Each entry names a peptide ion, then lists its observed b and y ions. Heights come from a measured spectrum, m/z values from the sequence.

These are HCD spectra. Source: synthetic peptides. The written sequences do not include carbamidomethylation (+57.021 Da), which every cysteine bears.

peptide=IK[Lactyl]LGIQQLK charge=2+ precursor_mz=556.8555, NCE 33
147.11	22	y1
260.20	7	y2
314.21	53	b2
388.26	15	y3
427.26	3	b7 2+
427.29	7	b3
484.31	5	b4
500.31	6	y8 2+
516.31	8	y4
597.40	3	b5
629.40	7	y5
686.42	55	y6
725.46	2	b6
799.50	100	y7
853.51	5	b7
999.62	24	y8

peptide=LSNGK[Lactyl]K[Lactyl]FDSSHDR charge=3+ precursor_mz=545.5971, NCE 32
175.12	25	y1
201.12	100	b2
214.11	4	y3 2+
257.62	4	y4 2+
290.15	10	y2
301.14	9	y5 2+
315.17	2	b3
358.65	3	y6 2+
372.19	16	b4
427.20	12	y3
432.19	8	y7 2+
514.24	17	y4
517.76	1	b8 2+
532.24	28	y8 2+
572.30	1	b5
601.27	33	y5
632.30	12	y9 2+
660.81	19	y10 2+
716.30	36	y6
717.83	8	y11 2+
761.35	25	y12 2+
863.36	46	y7
1034.52	1	b8
1063.48	23	y8
1263.60	3	y9
1320.62	1	y10

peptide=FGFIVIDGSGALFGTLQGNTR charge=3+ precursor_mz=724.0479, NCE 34
175.12	23	y1
205.10	16	b2
288.15	9	y5 2+
352.17	44	b3
447.23	47	y4
465.25	18	b4
564.32	12	b5
575.29	64	y5
677.40	15	b6
688.37	27	y6
789.42	18	y7
846.44	100	y8
853.45	8	y17 2+
993.50	65	b10
993.51	65	y9
1064.54	10	b11
1106.60	12	y10
1177.63	9	b12
1177.63	9	y11

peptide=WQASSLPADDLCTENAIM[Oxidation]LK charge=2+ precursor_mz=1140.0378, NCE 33
147.11	12	y1
260.20	7	y2
315.15	100	b2
386.18	41	b3
407.23	30	y3
473.21	10	b4
520.32	14	y4
560.25	5	b5
591.35	12	y5
673.33	9	b6
705.40	22	y6
834.44	15	y7
935.49	15	y8

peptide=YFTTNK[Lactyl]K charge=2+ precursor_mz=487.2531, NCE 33
147.11	5	y1
281.66	1	y4 2+
311.14	14	b2
332.19	1	y5 2+
347.23	29	y2
405.72	1	y6 2+
412.19	2	b3
461.27	24	y3
562.32	29	y4
663.37	100	y5
810.44	29	y6

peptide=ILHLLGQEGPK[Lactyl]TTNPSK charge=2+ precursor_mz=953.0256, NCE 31
147.11	10	y1
227.18	1	b2
234.14	6	y2
331.20	47	y3
364.23	100	b3
445.24	10	y4
477.32	49	b4
546.29	9	y5
590.40	16	b5
647.34	10	y6
647.42	8	b6
680.39	2	b12 2+
771.41	2	y14 2+
775.48	6	b7
787.93	1	b14 2+
839.94	28	y15 2+
847.45	1	y7
896.48	3	y16 2+
904.53	12	b8
944.50	25	y8
961.55	6	b9
1001.53	29	y9
1058.60	2	b10
1130.57	13	y10
1258.63	3	y11
1258.72	3	b11
1315.65	31	y12
1359.76	2	b12
1428.73	26	y13
1460.81	1	b13
1541.82	14	y14
1574.85	6	b14
1678.88	1	y15